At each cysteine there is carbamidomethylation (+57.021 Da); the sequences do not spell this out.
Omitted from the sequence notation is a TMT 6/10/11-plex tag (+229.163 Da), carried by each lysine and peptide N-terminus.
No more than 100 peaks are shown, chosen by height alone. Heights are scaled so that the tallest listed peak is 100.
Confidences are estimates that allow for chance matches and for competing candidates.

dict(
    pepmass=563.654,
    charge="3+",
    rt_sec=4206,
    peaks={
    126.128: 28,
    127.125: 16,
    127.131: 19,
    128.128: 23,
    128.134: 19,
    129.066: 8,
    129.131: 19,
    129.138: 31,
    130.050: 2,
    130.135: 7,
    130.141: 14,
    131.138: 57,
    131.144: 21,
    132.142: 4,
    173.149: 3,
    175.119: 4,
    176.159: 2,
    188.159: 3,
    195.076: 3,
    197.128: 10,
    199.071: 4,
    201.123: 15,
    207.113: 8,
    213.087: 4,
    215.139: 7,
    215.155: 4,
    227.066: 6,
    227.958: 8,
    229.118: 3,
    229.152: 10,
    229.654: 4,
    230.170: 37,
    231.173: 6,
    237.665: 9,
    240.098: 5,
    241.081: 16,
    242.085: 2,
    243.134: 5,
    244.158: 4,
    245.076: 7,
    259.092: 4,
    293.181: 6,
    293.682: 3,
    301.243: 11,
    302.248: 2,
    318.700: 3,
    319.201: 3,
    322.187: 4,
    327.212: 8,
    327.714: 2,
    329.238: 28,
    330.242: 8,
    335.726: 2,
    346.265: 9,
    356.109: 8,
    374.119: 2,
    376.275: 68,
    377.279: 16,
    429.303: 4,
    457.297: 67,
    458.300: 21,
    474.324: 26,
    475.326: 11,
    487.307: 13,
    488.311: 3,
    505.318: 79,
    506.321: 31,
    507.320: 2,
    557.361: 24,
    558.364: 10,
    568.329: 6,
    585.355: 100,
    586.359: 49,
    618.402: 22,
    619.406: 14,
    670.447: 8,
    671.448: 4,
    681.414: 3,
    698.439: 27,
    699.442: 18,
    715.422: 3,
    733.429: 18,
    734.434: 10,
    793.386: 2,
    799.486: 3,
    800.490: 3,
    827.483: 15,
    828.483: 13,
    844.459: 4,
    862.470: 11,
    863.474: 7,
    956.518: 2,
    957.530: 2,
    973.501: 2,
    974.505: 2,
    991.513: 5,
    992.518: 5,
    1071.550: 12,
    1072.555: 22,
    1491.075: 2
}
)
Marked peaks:
376.275  y1 +K
505.318  y2 +E
618.402  y3 +L
733.429  y4 +D
862.470  y5 +E
991.513  y6 +E
329.238  b1 +V
457.297  b2 +Q
585.355  b3 +Q
698.439  b4 +I
827.483  b5 +E
956.518  b6 +E
1071.550  b7 +D
487.307  y2-18
244.158  y2-18^2
715.422  y4-18
844.459  y5-18
973.501  y6-18
568.329  b3-17
681.414  b4-17
301.243  a1
429.303  a2
557.361  a3
670.447  a4
799.486  a5
201.123  int(DL-28)
215.139  int(IE-28)
227.066  int(ED-18)
229.118  int(DL)
241.081  int(EE-18)
243.134  int(IE)
245.076  int(ED)
259.092  int(EE)
356.109  int(EED-18)
374.119  int(EED)
230.170  intact tag
126.128  tag reporter
127.125  tag reporter
127.131  tag reporter
128.128  tag reporter
128.134  tag reporter
129.131  tag reporter
129.138  tag reporter
130.135  tag reporter
130.141  tag reporter
131.138  tag reporter
131.144  tag reporter
132.142  tag reporter isotope
231.173  intact tag isotope
242.085  int(EE-18) isotope
302.248  a1 isotope
330.242  b1 isotope
377.279  y1 isotope
458.300  b2 isotope
488.311  y2-18 isotope
506.321  y2 isotope
507.320  y2 2nd isotope
558.364  a3 isotope
586.359  b3 isotope
619.406  y3 isotope
671.448  a4 isotope
699.442  b4 isotope
734.434  y4 isotope
828.483  b5 isotope
863.474  y5 isotope
974.505  y6-18 isotope
992.518  y6 isotope
Candidates:
* VQQIEEDLEK (0.99)
Modifications: only the fixed ones; Explained intensity: 85%; Backbone bonds with an ion: 9 of 9; Source protein: Tropomyosin-2 (Tm2, P09491); Taxon: Drosophila melanogaster; Observed mass: 1687.940 Da; Order taken from the database: none

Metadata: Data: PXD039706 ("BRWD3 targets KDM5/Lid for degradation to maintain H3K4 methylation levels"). The sample was prepared from Drosophila melanogaster. The peptides result from digestion with trypsin. Fragment spectra were generated by HCD and measured on Orbitrap Fusion.